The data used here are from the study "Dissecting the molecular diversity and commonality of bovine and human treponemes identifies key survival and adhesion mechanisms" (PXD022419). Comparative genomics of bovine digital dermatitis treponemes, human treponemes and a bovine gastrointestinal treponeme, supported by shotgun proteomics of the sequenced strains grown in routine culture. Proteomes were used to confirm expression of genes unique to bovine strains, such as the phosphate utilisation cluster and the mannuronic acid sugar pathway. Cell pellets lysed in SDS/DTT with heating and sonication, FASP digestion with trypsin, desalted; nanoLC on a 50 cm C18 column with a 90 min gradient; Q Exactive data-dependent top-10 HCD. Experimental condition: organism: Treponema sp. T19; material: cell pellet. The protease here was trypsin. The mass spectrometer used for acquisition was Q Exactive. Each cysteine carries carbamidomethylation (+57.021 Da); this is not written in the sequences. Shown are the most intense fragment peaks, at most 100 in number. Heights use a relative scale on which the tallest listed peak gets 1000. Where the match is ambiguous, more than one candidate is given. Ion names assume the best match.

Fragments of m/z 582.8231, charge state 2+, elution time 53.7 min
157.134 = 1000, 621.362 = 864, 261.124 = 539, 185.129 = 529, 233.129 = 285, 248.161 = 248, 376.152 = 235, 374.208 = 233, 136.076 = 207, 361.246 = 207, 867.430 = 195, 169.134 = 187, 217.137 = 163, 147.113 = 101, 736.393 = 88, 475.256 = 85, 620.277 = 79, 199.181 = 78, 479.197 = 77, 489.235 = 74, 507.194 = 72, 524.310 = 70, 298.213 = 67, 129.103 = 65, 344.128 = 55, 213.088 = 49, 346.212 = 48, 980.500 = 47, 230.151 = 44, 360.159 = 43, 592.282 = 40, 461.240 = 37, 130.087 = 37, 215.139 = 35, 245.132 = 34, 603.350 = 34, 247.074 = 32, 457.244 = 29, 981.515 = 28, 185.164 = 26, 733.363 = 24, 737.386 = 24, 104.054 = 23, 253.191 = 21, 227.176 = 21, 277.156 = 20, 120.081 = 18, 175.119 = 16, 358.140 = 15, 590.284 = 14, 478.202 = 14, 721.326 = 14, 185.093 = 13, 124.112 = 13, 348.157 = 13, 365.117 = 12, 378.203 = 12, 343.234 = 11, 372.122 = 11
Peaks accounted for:
147.113	y1 +K
248.161	y2 +T
361.246	y3 +I
524.310	y4 +Y
621.362	y5 +P
736.393	y6 +D
867.430	y7 +M
185.129	b2 +AL
298.213	b3 +I
129.103	y1-H2O
130.087	y1-NH3
230.151	y2-H2O
343.234	y3-H2O
603.350	y5-H2O
157.134	a2
185.093	int(DP-CO)
199.181	int(LI-CO)
213.088	int(DP)
215.139	int(IT)
217.137	int(IM-CO)
227.176	int(LI)
233.129	int(PY-CO)
245.132	int(IM)
247.074	int(MD)
261.124	int(PY)
277.156	int(YI)
344.128	int(MDP)
360.159	int(IMD)
374.208	int(PYI)
376.152	int(DPY)
378.203	int(YIT)
475.256	int(PYIT)
489.235	int(DPYI)
507.194	int(MDPY)
104.054	imm(M)
136.076	imm(Y)
Rank 1: ALIMDPYITK
Confidence in the match: firm
Next best: -
PTMs: none | Elemental formula: C54H89N11O15S | Calculated mass: 1163.6260 Da | Share of listed intensity explained: 88% | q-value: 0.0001 | Protein: Carbamoyltransferase YgeW (HMPREF9195_00459, A0AA87TH88) | Position in protein: 2-11 | Residues whose order the peaks leave open: A1-L2